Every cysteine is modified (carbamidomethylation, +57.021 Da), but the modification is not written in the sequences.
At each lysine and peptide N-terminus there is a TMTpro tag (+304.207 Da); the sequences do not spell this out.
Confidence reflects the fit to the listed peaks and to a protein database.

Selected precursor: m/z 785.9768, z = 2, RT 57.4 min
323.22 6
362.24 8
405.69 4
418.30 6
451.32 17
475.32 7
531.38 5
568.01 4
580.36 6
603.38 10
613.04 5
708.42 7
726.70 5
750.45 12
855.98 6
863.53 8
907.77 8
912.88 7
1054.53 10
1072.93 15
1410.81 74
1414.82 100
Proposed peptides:
#1 GIQFLQEK (confidence 0.99)
Modifications: only the fixed ones | Share of listed intensity explained: 23% | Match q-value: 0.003 | Source protein: Golgi-specific brefeldin A-resistance guanine nucleotide exchange factor 1 (GBF1, Q92538) | Protein's organism: Homo sapiens | Measured neutral mass: 1569.939 Da | Residues whose order the peaks leave open: none
Fragment assignments:
  451.32 y1
  750.45 b4
  603.38 b3
  863.53 b5
  362.24 b1
  708.42 y3
  475.32 b2
  580.36 y2

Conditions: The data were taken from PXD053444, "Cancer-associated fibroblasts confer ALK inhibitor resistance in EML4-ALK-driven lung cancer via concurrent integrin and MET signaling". The sample derives from Homo sapiens. Sample details: run type: fraction series; extract: whole proteome (no phospho-enrichment); tmt channels: vehicle (DMSO) or ALK inhibitor (AL1), monoculture or coculture with fibroblasts, 4 replicates each; fraction: 21. The digest was prepared with trypsin. Tandem mass spectra were obtained on Q Exactive.